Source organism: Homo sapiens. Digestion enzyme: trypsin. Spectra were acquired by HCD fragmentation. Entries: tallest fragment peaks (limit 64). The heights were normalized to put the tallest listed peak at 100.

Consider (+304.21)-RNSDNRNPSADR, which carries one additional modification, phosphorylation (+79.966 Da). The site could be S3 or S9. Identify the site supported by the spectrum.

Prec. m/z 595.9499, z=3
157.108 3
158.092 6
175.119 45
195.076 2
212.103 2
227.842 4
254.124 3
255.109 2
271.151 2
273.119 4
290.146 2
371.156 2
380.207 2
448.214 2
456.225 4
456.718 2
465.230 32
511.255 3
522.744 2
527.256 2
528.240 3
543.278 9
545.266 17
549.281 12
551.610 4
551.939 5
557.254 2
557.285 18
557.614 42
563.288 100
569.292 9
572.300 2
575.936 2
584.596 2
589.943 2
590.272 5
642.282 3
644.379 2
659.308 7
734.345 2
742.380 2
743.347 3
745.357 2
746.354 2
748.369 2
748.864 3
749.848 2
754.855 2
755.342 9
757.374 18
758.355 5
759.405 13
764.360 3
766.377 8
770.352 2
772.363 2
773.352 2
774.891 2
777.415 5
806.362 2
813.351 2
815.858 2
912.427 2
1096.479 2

With the modification at S3, the peptide reads (+304.21)-RNS(+79.97)DNRNPSADR. Compatible with y(8)++ at 465.230, y(5) at 545.266 and y(6) at 659.308: S3. Not compatible: S9.

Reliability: secure
Peak assignments:
y(1)-H2O	157.108
y(1)-NH3	158.092
y(1)	175.119
internal NP	212.103
internal NR	271.151
y(2)-NH3	273.119
y(2)	290.146
internal PSAD	371.156
b(4)-H3PO4++	380.207
y(4)	448.214
y(8)-H2O++	456.225
y(8)-NH3++	456.718
y(8)++	465.230
y(9)++	522.744
y(5)-H2O	527.256
y(5)-NH3	528.240
y(5)	545.266
y(10)-H3PO4++	557.254
p-H3PO4+++	563.288
b(7)-H3PO4++	572.300
p-H2O+++	589.943
p-NH3+++	590.272
y(6)-NH3	642.282
b(3)-H3PO4	644.379
y(6)	659.308
b(11)-H3PO4++	757.374
b(4)-H3PO4	759.405
b(11)++	806.362
y(8)-NH3	912.427